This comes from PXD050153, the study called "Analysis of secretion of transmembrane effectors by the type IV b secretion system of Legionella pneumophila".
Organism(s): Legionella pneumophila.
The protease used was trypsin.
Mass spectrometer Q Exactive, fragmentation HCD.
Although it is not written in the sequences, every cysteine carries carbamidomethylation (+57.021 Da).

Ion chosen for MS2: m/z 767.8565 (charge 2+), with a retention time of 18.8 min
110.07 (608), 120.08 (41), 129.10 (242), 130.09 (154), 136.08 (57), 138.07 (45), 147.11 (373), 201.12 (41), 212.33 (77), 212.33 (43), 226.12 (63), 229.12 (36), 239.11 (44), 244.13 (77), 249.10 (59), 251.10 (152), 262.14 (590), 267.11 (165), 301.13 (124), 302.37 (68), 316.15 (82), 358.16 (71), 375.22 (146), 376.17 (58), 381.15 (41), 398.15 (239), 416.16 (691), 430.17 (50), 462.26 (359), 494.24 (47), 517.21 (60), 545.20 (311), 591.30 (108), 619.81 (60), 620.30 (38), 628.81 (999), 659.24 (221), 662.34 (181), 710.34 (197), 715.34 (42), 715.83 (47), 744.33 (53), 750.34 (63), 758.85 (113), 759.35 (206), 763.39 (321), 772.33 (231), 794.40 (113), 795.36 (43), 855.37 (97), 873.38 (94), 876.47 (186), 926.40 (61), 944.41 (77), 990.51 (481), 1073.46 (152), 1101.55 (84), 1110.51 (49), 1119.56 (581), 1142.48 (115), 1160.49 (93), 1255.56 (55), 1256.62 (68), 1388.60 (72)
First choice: DYHENLTAESIDK [0.99]
Mods: none
Formula: C65H99N17O26
Monoisotopic mass: 1533.6947 Da
Mass error: +2.4 ppm
Bond coverage: 12 of 12
Measured neutral mass: 1533.698 Da
Interpreted peaks: 110.07 [imm. H], 129.10 [y1-H2O], 130.09 [y1-NH3], 136.08 [imm. Y], 147.11 [y1], 201.12 [int SI], 229.12 [int ID], 239.11 [int HE-CO], 244.13 [y2-H2O], 249.10 [int HE-H2O], 251.10 [a2], 262.14 [y2], 267.11 [int HE], 301.13 [int YH], 316.15 [int SID], 375.22 [y3], 381.15 [int HEN], 398.15 [b3-H2O], 416.16 [b3], 430.17 [int YHE], 462.26 [y4], 494.24 [int HENL], 517.21 [a4], 545.20 [b4], 591.30 [y5], 619.81 [y11-H2O²⁺], 620.30 [y11-NH3²⁺], 628.81 [y11²⁺], 659.24 [b5], 662.34 [y6], 710.34 [y12²⁺], 744.33 [a6], 758.85 [precursor-H2O²⁺], 759.35 [precursor-NH3²⁺], 763.39 [y7], 772.33 [b6], 855.37 [b7-H2O], 873.38 [b7], 876.47 [y8], 926.40 [b8-H2O], 944.41 [b8], 990.51 [y9], 1073.46 [b9], 1101.55 [y10-H2O], 1119.56 [y10], 1142.48 [b10-H2O], 1160.49 [b10], 1255.56 [b11-H2O], 1256.62 [y11], 1388.60 [b12]